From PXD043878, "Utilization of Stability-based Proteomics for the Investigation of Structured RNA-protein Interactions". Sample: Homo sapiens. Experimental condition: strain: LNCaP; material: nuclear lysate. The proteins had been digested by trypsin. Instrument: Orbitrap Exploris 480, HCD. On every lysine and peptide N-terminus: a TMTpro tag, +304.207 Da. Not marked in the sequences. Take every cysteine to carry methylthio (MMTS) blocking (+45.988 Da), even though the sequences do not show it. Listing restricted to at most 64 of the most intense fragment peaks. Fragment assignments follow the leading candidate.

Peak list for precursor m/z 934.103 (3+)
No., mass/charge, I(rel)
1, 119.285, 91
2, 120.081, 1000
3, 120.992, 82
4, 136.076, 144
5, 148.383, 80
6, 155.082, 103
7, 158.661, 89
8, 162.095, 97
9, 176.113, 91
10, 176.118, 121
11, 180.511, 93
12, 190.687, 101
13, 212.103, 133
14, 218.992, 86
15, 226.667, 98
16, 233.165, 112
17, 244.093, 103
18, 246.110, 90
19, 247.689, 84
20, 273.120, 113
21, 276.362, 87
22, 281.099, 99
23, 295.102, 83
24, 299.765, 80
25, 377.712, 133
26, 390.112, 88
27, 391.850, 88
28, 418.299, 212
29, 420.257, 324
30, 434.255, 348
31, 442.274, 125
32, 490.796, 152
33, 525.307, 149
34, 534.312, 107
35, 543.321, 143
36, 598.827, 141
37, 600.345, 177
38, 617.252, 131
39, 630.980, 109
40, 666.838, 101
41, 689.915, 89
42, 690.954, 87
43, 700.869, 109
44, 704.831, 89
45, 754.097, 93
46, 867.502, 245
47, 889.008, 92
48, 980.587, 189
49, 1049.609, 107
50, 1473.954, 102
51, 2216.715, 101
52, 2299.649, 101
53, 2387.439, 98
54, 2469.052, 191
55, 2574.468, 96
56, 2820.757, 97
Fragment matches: 281.099 y2 | 442.274 b1 | 543.321 b2 | 600.345 b3 | 377.712 b5++ | 867.502 b6 | 434.255 b6++ | 980.587 b7 | 490.796 b7++ | 534.312 b8++ | 525.307 b2-H2O | 1049.609 b8-H2O | 598.827 b9-H2O++ | 155.082 internal GP | 212.103 internal PN | 273.120 internal TNG | 120.081 imm(F)
Suggested sequence: HTGPGILSM(ox)ANAGPNTNGSQFFIC (90%)
Mods: oxidation on M9
Molecular formula: C114[13C]7H187N31[15N]2O37S3
Theoretical neutral mass: 2799.3103 Da
Backbone bonds with an ion: 8 of 23
Source protein: Peptidyl-prolyl cis-trans isomerase A (PPIA, P62937)
Position in protein: 92-115
Species: Homo sapiens
Cleavage: one end was not made by the enzyme
Residues whose order the peaks leave open: P4-G5, M9-F22, I23-C24